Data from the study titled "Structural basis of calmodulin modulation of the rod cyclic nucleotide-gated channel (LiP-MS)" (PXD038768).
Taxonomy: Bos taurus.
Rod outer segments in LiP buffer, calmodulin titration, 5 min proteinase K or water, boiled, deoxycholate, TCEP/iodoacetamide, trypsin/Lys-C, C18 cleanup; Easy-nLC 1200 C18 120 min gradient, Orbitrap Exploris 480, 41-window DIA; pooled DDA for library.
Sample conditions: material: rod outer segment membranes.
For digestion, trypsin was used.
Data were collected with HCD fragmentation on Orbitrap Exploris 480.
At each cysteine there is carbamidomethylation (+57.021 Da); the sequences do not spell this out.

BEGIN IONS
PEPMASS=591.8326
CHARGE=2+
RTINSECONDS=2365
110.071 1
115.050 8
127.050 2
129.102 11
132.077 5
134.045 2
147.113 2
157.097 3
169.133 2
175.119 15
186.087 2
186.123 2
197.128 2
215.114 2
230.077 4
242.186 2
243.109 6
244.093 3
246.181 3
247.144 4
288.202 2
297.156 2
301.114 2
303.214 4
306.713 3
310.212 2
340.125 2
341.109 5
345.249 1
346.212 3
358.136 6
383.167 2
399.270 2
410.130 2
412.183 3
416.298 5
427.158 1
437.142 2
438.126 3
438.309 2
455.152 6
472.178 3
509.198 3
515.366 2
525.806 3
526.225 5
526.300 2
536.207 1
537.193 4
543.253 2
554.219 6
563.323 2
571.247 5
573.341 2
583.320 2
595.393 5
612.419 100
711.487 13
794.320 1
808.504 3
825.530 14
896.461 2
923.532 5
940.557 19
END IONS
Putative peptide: GGQDNVPVLKR (99%)
Modifications: none | Formula: C50H87N17O16 | Monoisotopic mass: 1181.6517 Da | Explained intensity: 79% | Bonds covered: 10 of 10 | From protein: Sodium/potassium-transporting ATPase subunit alpha (ATP1A3, F1MR06) | Location: 439-449 | Protein's organism: Bos taurus | Measured neutral mass: 1181.651 Da
Interpreted peaks: 612.419: y5+; 940.557: y8+; 175.119: y1+; 825.530: y7+; 711.487: y6+; 115.050: b2+; 243.109: b3+; 554.219: b6-NH3+; 455.152: b5-NH3+; 358.136: b4+; 923.532: y8-NH3+; 416.298: y3+; 571.247: b6+; 595.393: y5-NH3+; 341.109: b4-NH3+; 303.214: y2+; 230.077: internal-DN; 808.504: y7-NH3+; 472.178: b5+; 244.093: internal-QD; 525.806: y9-H2O++; 306.713: y5++; 583.320: parent-NH3++; 515.366: y4+; 340.125: b4-H2O+; 215.114: a3+; 186.087: internal-GQ; 197.128: internal-VP; 169.133: internal-VP-CO; 242.186: internal-LK; 543.253: a6+; 526.300: y9-NH3++; 310.212: internal-PVL; 563.323: y10++; 301.114: internal-GQD; 438.309: internal-PVLK; 399.270: y3-NH3+